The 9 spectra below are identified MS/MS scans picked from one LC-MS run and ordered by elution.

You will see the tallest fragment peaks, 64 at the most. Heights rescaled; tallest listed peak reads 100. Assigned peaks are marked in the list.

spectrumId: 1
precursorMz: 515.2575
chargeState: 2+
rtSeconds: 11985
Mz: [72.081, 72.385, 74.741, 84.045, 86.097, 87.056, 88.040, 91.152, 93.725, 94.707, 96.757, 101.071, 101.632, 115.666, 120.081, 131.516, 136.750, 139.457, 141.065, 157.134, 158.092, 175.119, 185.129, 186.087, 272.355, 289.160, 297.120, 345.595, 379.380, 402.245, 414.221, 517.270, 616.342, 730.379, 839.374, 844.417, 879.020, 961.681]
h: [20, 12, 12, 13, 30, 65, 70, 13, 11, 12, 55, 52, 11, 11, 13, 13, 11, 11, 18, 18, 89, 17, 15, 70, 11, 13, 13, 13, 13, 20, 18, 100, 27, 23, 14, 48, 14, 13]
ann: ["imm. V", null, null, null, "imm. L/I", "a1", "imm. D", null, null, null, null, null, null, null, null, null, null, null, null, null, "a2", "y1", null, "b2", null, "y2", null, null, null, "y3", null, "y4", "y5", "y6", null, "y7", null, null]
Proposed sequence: NANNVDLNR (confident)
Modifications: none
Molecular formula: C40H68N16O16
Monoisotopic mass: 1028.4999 Da

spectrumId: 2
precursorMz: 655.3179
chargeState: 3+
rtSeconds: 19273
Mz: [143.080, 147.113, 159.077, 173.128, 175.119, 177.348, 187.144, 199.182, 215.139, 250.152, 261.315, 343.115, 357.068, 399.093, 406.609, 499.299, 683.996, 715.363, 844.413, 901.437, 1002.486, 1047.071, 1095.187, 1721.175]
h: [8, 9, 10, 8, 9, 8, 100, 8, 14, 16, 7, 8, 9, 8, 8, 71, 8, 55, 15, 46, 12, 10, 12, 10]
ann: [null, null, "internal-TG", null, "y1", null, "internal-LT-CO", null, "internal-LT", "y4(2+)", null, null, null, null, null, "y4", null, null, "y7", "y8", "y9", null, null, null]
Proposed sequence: SMKVDNSSLTGESEPQVR (probable)
Modifications: none
Molecular formula: C79H134N24O32S
Monoisotopic mass: 1962.9317 Da

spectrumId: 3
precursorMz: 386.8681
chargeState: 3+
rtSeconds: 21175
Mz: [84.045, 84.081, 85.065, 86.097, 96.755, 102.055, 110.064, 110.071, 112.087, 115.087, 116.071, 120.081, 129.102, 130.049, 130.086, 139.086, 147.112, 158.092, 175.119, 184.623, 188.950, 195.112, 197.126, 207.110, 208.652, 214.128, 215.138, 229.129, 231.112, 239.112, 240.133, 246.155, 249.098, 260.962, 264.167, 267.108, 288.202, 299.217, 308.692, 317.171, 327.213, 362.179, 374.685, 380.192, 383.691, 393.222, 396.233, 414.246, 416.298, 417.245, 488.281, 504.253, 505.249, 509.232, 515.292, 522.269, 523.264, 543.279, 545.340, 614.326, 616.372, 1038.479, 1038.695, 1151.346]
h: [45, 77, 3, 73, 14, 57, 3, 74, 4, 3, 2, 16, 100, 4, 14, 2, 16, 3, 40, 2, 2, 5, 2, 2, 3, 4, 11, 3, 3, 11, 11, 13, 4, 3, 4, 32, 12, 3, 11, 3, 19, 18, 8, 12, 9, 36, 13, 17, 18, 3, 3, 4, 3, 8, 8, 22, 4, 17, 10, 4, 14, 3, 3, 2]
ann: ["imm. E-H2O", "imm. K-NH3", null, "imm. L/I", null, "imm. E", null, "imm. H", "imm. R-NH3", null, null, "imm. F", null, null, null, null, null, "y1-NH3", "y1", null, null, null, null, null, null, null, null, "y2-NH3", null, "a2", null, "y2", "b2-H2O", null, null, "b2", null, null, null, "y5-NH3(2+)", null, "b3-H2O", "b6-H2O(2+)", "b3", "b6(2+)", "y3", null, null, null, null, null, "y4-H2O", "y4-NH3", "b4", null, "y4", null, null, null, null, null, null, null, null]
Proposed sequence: HEIEKEFAR (confident)
Modifications: none
Molecular formula: C51H79N15O16
Monoisotopic mass: 1157.5829 Da

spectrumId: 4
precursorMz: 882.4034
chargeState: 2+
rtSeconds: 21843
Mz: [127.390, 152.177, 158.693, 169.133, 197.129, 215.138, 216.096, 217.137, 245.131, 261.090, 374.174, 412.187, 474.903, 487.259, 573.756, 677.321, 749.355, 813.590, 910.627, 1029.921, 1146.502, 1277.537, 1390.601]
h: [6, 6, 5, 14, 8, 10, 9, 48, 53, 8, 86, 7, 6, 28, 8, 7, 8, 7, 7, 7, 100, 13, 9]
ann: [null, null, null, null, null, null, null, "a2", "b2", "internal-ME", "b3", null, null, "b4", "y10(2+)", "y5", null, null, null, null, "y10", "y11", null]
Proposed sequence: LMEIMPGDEAPEFER (probable)
Modifications: none
Molecular formula: C76H118N18O26S2
Monoisotopic mass: 1762.7906 Da

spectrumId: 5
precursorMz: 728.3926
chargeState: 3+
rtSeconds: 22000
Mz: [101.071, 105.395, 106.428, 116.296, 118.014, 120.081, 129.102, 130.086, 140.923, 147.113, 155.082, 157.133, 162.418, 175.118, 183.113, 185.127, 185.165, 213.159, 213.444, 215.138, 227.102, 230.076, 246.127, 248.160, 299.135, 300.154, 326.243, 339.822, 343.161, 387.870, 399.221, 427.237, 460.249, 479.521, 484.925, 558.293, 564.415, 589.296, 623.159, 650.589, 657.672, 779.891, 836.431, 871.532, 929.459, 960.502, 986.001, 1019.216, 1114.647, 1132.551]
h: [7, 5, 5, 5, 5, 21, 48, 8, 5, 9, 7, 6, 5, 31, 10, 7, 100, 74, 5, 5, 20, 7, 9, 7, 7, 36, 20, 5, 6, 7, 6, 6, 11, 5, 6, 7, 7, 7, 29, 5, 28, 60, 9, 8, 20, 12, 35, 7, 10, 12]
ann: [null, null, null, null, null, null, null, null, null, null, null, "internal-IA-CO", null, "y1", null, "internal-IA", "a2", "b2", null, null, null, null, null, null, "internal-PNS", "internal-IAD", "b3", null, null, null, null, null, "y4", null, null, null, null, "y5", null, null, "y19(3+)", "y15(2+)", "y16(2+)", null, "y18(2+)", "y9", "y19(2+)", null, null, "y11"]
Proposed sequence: VIIADLPNSKGDATAKEIGDR (probable)
Modifications: none
Molecular formula: C93H159N27O33
Monoisotopic mass: 2182.1594 Da

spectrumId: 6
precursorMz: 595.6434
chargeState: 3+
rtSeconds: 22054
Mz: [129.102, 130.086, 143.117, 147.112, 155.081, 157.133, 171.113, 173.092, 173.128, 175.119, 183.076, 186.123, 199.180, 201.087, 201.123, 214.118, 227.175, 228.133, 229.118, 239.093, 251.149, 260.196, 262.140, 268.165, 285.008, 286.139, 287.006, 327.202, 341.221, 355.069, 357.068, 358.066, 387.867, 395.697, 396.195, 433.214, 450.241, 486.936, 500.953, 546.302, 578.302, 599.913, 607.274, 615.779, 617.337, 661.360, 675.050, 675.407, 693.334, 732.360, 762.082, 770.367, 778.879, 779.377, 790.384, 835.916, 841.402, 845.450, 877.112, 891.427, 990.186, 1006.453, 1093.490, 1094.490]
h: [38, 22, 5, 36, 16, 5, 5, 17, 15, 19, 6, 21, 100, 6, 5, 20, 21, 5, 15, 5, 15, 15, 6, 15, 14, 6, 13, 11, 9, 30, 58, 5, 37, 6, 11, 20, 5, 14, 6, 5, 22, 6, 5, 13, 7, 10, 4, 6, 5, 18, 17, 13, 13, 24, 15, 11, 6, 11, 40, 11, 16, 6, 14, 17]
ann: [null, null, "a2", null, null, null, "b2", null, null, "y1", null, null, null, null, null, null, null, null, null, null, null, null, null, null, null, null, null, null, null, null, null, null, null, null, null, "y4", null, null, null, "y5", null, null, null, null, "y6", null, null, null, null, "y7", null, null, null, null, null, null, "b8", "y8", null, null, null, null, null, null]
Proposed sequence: VAIDEANQVLDAIGNSR (probable)
Modifications: none
Molecular formula: C74H125N23O28
Monoisotopic mass: 1783.9064 Da

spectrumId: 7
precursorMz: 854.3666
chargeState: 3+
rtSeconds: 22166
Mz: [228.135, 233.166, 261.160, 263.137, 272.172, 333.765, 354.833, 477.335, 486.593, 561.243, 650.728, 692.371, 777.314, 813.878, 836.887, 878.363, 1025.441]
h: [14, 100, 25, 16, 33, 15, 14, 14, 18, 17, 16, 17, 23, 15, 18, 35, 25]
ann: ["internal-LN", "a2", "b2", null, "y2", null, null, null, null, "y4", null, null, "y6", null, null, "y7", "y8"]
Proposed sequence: FLEDDDDKALNMEFTSEC(cam)EPR (probable)
Modifications: carbamidomethylation on C18
Molecular formula: C107H161N27O42S2
Monoisotopic mass: 2560.0734 Da

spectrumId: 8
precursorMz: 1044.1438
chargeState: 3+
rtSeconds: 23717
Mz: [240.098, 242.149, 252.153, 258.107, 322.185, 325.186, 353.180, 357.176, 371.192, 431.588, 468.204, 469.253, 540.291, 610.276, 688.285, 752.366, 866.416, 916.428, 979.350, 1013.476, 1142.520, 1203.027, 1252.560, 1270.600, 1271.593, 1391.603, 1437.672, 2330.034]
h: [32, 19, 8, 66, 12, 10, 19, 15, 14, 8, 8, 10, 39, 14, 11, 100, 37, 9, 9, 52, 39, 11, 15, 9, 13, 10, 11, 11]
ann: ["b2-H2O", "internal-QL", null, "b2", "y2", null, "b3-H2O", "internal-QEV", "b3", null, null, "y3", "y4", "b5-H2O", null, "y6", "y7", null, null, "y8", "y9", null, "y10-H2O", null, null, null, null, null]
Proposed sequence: EQLQEVWEKEDGFQNQEFNPDAFFR (probable)
Modifications: none
Molecular formula: C141H196N36O46
Monoisotopic mass: 3129.4104 Da

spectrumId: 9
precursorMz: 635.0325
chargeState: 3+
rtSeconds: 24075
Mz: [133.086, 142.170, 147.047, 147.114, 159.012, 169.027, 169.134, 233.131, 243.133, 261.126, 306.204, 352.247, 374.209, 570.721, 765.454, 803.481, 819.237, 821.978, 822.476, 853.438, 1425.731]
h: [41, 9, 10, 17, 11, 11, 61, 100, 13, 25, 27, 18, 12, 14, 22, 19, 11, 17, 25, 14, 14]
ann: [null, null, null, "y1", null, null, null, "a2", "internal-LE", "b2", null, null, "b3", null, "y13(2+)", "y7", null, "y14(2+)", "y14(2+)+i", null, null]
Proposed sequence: M(ox)ILLEIENKIVETTLK (probable)
Modifications: oxidation on M1
Molecular formula: C85H151N19O27S
Monoisotopic mass: 1902.0748 Da

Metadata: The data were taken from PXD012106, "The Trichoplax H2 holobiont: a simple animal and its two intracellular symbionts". Sample from Trichoplax sp. H2. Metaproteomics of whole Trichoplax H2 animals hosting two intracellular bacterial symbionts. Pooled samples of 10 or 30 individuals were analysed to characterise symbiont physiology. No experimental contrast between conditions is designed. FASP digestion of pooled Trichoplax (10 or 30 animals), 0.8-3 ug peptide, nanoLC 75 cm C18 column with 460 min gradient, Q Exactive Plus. Experimental condition: material: whole animals. The proteins had been digested by trypsin. Dissociation method: HCD.